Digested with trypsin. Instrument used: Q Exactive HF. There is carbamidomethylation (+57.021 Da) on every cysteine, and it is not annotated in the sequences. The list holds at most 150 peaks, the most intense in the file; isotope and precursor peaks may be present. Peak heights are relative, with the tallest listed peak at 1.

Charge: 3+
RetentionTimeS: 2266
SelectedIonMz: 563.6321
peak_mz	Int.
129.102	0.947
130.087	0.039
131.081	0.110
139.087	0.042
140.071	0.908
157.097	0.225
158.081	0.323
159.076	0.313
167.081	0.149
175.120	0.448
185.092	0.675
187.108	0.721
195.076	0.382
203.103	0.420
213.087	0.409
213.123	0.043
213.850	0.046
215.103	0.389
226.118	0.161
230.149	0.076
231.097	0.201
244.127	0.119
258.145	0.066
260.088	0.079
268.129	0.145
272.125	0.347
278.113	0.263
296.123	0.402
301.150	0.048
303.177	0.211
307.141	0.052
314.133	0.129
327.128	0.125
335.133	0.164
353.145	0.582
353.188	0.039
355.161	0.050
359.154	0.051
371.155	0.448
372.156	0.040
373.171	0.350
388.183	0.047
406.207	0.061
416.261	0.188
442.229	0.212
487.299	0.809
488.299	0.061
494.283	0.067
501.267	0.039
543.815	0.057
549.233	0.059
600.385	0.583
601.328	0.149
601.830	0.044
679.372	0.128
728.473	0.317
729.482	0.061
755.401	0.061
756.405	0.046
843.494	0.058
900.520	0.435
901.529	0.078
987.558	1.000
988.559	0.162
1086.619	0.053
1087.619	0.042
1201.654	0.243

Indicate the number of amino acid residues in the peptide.
Length: 16 residues.

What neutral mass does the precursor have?
Neutral mass = 3 × (m/z − 1.00728) = 1687.874 Da.

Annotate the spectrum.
[(175.120, "y1+ +R"), (303.177, "y2+ +Q"), (416.261, "y3+ +L"), (487.299, "y4+ +A"), (600.385, "y5+ +I"), (728.473, "y6+ +K"), (843.494, "y7+ +D"), (900.520, "y8+ +G"), (987.558, "y9+ +S"), (494.283, "y9++"), (1086.619, "y10+ +V"), (543.815, "y10++"), (1201.654, "y11+ +D"), (601.328, "y11++"), (679.372, "y13++ +GV"), (231.097, "b2+ +ET"), (213.087, "b2-H2O+"), (314.133, "b3-H2O+"), (371.155, "b4-H2O+"), (203.103, "a2+"), (129.102, "int(GV-CO)"), (131.081, "int(TG-CO)"), (157.097, "int(GV)"), (159.076, "int(TG)"), (187.108, "int(VS)"), (215.103, "int(VD)"), (244.127, "int(DK)"), (258.145, "int(TGV)"), (260.088, "int(SGD)"), (272.125, "int(GVD)"), (301.150, "int(GDK)"), (359.154, "int(DVSG)"), (373.171, "int(TGVD)"), (388.183, "int(SGDK)"), (372.156, "b4-H2O+ isotope"), (488.299, "y4+ isotope"), (601.830, "y11++ isotope"), (729.482, "y6+ isotope"), (901.529, "y8+ isotope"), (988.559, "y9+ isotope"), (1087.619, "y10+ isotope")]

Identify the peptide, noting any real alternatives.
1. ETTGVDVSGDKIALQR	firm

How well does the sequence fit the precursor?
Referenced to the computed m/z of 563.6320, the error is +0.2 ppm.

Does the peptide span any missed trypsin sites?
Missed after K11; count 1.